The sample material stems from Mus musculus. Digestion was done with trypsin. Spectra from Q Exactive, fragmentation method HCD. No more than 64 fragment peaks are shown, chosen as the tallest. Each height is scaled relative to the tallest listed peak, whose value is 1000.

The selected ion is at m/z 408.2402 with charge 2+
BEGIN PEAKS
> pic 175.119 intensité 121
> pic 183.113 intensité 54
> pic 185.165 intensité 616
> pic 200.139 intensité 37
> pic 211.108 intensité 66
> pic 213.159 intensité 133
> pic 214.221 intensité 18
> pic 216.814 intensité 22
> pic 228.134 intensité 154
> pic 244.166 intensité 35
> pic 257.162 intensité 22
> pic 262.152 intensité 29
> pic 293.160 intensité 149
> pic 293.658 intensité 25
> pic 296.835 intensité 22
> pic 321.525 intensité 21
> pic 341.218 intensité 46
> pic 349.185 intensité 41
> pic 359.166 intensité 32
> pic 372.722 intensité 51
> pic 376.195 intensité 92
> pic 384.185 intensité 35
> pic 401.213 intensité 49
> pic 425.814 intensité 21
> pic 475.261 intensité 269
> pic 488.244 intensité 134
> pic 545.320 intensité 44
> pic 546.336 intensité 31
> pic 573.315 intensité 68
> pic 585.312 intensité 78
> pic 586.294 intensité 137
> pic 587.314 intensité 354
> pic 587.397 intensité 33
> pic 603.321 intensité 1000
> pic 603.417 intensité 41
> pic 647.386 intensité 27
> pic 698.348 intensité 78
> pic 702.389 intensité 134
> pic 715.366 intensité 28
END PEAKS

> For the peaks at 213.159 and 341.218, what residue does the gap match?
The two peaks differ by 128.059; this matches glutamine (Q), residue mass 128.059.

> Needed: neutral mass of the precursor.
814.466 Da. Working: subtract the proton mass 1.00728 from the m/z, then multiply by 2.

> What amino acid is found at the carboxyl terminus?
The residue is arginine (R).

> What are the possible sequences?
LVQVNSR
ID confidence: confident, 99%

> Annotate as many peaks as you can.
m/z 603.321: y5
m/z 185.165: a2
m/z 475.261: y4
m/z 228.134: internal VQ
m/z 293.160: y5-18^2
m/z 586.294: y5-17
m/z 702.389: y6
m/z 213.159: b2
m/z 175.119: y1
m/z 376.195: y3
m/z 585.312: y5-18
m/z 341.218: b3
m/z 200.139: internal VQ-28
m/z 359.166: y3-17
m/z 262.152: y2

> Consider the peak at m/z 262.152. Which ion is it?
That's y2 at m/z 262.152, in other words the last 2 residues (SR), charge 1+.

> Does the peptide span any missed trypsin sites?
None.